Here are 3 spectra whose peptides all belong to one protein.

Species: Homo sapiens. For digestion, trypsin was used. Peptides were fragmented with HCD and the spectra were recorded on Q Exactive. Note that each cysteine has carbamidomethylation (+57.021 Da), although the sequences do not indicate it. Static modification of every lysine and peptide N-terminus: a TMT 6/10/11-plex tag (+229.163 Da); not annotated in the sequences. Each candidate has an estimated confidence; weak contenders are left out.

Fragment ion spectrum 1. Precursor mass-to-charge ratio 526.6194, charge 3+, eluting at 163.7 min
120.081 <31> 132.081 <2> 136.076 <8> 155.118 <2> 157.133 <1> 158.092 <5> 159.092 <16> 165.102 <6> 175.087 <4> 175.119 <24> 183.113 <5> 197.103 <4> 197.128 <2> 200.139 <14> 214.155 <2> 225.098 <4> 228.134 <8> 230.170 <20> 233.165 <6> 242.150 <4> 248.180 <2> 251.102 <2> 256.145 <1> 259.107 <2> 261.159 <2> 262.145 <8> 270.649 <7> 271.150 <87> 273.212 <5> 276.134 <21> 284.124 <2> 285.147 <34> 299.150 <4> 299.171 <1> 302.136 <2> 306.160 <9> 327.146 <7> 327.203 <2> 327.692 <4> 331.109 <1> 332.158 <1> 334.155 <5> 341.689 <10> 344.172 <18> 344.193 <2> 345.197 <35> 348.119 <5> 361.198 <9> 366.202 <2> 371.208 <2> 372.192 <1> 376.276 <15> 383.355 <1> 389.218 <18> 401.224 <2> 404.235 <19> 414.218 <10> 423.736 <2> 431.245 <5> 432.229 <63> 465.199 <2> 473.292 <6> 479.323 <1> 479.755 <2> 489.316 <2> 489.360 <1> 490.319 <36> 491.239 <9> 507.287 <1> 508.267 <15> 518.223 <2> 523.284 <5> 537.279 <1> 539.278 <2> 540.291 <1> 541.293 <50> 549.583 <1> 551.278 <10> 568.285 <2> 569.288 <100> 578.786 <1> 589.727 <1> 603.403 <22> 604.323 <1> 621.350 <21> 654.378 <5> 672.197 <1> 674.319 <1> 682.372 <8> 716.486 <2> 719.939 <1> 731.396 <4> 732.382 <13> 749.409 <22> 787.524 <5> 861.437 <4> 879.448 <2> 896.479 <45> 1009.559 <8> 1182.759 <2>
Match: DSHIFQLFWR [99%]
Ion assignments:
  569.288 b3
  432.229 b2
  541.293 a3
  896.479 y6
  345.197 b1
  285.147 b3^2
  120.081 imm F
  175.119 y1
  749.409 y5
  276.134 int(FQ)
  621.350 y4
  230.170 tag ion
  404.235 a2
  389.218 int(IFQ)
  344.172 y2-NH3
  159.092 imm W
  508.267 y3
  732.382 y5-NH3
  551.278 b3-H2O
  341.689 b4^2
  414.218 b2-H2O
  361.198 y2
  491.239 y3-NH3
  306.160 int(FW-CO)
  1009.559 y7
  682.372 b4
  233.165 int(IF-CO)
  334.155 int(FW)
  158.092 y1-NH3
  654.378 a4
  197.103 int(SH-CO)
  242.150 int(QL)
  225.098 int(SH)
  879.448 y6-NH3
  214.155 int(QL-CO)
  261.159 int(IF)
  604.323 y4-NH3

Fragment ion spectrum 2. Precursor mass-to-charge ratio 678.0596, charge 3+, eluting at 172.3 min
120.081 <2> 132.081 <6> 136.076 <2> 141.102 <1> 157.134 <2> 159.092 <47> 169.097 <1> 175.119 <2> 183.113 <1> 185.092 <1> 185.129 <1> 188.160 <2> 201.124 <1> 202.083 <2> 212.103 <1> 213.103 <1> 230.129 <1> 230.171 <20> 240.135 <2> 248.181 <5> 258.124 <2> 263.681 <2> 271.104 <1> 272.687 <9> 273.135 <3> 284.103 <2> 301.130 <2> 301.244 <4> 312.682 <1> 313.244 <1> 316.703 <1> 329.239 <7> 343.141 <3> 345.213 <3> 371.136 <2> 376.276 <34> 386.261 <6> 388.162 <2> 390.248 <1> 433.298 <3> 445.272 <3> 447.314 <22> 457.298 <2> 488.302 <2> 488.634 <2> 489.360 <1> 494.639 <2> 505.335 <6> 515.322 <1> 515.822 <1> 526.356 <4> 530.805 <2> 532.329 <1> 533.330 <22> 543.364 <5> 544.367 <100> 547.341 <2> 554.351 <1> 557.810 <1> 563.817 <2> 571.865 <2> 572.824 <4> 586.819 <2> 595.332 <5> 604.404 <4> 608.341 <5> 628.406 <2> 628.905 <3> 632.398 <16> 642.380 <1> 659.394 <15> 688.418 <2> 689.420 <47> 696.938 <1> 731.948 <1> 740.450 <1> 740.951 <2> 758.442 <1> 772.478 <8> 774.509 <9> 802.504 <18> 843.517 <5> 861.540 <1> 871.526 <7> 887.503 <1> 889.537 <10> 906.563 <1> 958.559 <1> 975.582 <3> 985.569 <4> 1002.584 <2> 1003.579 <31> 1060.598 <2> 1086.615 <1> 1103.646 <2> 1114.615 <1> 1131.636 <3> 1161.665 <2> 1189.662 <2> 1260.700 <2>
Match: VGFVGISNWALDPAK [99%]
Ion assignments:
  544.367 y3
  159.092 imm W
  689.420 b5
  376.276 y1
  1003.579 b8
  447.314 y2
  533.330 b3
  230.171 tag ion
  802.504 b6
  632.398 b4
  659.394 y4
  889.537 b7
  272.687 y3^2
  774.509 a6
  772.478 y5
  871.526 b7-H2O
  329.239 b1
  505.335 a3
  386.261 b2
  843.517 y6
  985.569 b8-H2O
  301.244 a1
  604.404 a4
  526.356 y3-H2O
  975.582 a8
  273.135 int(NW-CO)
  301.130 int(NW)
  120.081 imm F
  258.124 int(WA)
  202.083 int(SN)
  1161.665 a9
  1189.662 b9
  157.134 int(AL-CO)
  388.162 int(SNW)
  1260.700 b10
  141.102 int(PA-CO)
  230.129 int(WA-CO)
  183.113 int(IS-H2O)
  861.540 a7
  201.124 int(IS)
  515.322 b3-H2O
  169.097 int(PA)
  185.129 int(AL)

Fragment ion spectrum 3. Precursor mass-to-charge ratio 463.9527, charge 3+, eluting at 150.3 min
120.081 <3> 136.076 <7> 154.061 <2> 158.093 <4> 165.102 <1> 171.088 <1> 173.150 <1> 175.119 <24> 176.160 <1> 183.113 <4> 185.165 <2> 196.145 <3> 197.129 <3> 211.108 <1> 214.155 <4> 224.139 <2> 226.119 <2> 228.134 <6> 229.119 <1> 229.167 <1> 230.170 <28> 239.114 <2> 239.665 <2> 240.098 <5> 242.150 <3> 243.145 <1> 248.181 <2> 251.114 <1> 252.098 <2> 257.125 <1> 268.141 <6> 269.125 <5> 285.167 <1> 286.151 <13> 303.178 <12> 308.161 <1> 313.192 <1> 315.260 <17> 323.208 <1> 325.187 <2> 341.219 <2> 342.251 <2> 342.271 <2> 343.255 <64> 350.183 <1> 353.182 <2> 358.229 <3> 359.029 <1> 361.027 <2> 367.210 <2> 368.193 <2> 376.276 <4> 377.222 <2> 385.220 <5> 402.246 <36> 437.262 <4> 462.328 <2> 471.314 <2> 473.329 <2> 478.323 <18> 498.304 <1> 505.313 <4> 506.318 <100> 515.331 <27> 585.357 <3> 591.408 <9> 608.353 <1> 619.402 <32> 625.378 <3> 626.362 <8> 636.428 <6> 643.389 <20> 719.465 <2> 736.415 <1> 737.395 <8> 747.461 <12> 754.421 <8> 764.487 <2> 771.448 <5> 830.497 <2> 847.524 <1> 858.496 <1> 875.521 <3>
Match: LYIQQIVQR [99%]
Ion assignments:
  506.318 b2
  343.255 b1
  402.246 y3
  619.402 b3
  230.170 tag ion
  515.331 y4
  175.119 y1
  643.389 y5
  478.323 a2
  315.260 a1
  286.151 y2-NH3
  747.461 b4
  303.178 y2
  591.408 a3
  626.362 y5-NH3
  754.421 y6-NH3
  136.076 imm Y
  228.134 int(VQ)
  385.220 y3-NH3
  771.448 y6
  214.155 int(IQ-CO)
  158.093 y1-NH3
  875.521 b5
  242.150 int(IQ)
  719.465 a4
  341.219 int(QIV)
  257.125 int(QQ)
  285.167 y2-H2O
  847.524 a5
  498.304 y4-NH3
  858.496 b5-NH3

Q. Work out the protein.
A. E3 ubiquitin-protein ligase RNF213 (RNF213, Q63HN8).